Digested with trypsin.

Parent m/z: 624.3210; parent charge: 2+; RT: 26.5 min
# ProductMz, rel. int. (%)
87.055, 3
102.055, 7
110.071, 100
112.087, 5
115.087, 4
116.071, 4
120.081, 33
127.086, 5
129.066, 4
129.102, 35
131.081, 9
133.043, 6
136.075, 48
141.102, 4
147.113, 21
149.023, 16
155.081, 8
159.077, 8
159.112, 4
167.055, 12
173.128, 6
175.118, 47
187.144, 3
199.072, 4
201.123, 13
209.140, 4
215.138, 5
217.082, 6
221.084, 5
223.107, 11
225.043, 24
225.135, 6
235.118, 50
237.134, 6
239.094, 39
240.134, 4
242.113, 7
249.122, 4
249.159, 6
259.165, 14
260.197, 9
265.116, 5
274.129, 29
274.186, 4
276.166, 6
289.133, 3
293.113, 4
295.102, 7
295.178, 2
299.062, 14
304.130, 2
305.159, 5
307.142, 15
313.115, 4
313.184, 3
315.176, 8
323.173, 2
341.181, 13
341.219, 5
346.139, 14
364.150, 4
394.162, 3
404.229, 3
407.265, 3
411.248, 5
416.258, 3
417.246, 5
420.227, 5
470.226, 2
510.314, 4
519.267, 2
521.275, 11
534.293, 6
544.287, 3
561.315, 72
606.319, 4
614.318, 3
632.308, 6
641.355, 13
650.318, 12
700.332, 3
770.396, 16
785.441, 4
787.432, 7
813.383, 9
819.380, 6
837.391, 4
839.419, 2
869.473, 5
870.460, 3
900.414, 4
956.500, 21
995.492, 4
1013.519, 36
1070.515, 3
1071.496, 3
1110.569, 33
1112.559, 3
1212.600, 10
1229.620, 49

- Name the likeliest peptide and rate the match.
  {"HPGSVEMVHVR": "99%"}

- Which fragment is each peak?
  102.055 is immonium E | 110.071 is immonium H | 112.087 is immonium R-NH3 | 175.118 is y1 | 235.118 is b2 | 242.113 is int(PGS) | 274.129 is b3-H2O | 274.186 is y2 | 341.181 is int(PGSV) | 411.248 is y3 | 470.226 is int(PGSVE) | 510.314 is y4 | 641.355 is y5 | 770.396 is y6 | 819.380 is b8-H2O | 837.391 is b8 | 869.473 is y7 | 956.500 is y8 | 1013.519 is y9 | 1110.569 is y10